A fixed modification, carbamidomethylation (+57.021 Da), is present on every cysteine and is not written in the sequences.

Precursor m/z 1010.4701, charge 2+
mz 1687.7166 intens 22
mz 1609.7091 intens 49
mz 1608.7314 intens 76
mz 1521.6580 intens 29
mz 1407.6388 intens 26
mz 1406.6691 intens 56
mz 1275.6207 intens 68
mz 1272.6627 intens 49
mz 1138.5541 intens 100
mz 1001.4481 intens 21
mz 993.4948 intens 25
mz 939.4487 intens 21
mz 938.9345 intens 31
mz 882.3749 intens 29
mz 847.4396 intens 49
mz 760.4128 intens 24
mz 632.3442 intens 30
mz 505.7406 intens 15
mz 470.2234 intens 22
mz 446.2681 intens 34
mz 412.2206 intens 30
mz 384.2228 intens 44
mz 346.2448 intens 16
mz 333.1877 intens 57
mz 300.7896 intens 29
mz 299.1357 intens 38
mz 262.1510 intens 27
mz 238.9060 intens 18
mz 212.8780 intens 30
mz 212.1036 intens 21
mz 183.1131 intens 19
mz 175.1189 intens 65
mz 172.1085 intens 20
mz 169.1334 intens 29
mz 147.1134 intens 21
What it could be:
1. SGPGLSDMHQYSQWLASR [high, 99%]
Chemical formula: C87H130N26O28S
Mass error: -0.6 ppm
Matched intensity: 66%
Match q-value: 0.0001
Protein match: Similar to growth arrest-specific protein 2-mouse (Predicted), isoform CRA_b (Gas2, A6JBH5)
Neutral mass: 2018.926 Da
Interpreted peaks:
175.1189	y1
262.1510	y2
333.1877	y3
446.2681	y4
632.3442	y5
760.4128	y6
847.4396	y7
1138.5541	y9
1275.6207	y10
1406.6691	y11
1608.7314	y13
299.1357	b4
412.2206	b5
882.3749	b9
993.4948	y8-NH3
384.2228	a5
1001.4481	precursor-H2O++
212.1036	int. GPG
470.2234	int. PGLSD

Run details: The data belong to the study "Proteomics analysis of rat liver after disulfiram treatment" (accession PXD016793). The sample was prepared from Rattus norvegicus. Experimental condition: strain: Sprague-Dawley; material: liver; treatment: disulfiram; dose: 100 mg/kg body weight; medium: standard diet; time: 12 weeks. Proteins were digested with trypsin. Spectra were recorded on Q Exactive using HCD fragmentation.